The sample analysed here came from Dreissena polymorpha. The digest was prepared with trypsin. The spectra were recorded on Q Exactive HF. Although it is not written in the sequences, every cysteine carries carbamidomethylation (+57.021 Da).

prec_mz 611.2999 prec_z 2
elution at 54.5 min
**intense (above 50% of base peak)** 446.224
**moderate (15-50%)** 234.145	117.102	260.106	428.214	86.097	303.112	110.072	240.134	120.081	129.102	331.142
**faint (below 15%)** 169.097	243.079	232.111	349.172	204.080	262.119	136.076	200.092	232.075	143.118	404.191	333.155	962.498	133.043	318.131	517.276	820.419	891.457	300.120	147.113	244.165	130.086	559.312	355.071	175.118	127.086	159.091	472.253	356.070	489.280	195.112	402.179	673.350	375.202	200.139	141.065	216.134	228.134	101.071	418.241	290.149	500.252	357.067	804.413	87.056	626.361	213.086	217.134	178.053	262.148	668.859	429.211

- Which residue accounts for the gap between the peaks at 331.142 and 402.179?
  The residue matching the gap of 71.037 is alanine (A), residue mass 71.037.

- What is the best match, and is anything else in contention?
  VCAAFNIPN(deam)SK (prob. 0.99)

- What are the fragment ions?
  446.22: y4 | 234.15: y2 | 260.11: b2 | 428.21: y4-H2O | 86.10: Imm-L/I | 303.11: CAA internal | 120.08: Imm-F | 129.10: y1-H2O | 331.14: b3 | 232.11: a2 | 349.17: y3 | 204.08: CA-CO internal | 262.12: FN internal | 232.08: CA internal | 404.19: AAFN internal | 333.16: AFN internal | 962.50: y9 | 133.04: Imm-C(cam) | 820.42: y7 | 891.46: y8 | 300.12: PN(deam)S internal | 147.11: y1 | 130.09: y1-NH3 | 559.31: y5 | 472.25: FNIP internal | 402.18: b4 | 673.35: y6 | 375.20: FNI internal | 200.14: NI-CO internal | 216.13: y2-H2O | 228.13: NI internal | 290.15: AAF internal | 87.06: Imm-N | 213.09: PN(deam) internal

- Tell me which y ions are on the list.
  y1, y2, y3, y4, y5, y6, y7, y8 and y9.

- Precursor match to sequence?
  m/z calculated: 611.3003. Resulting error: -0.6 ppm.

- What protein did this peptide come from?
  Alpha-macroglobulin receptor-binding domain-containing protein (DPMN_108714, A0A9D4K9B6), residues 204 to 214.

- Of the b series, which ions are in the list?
  b2, b3 and b4.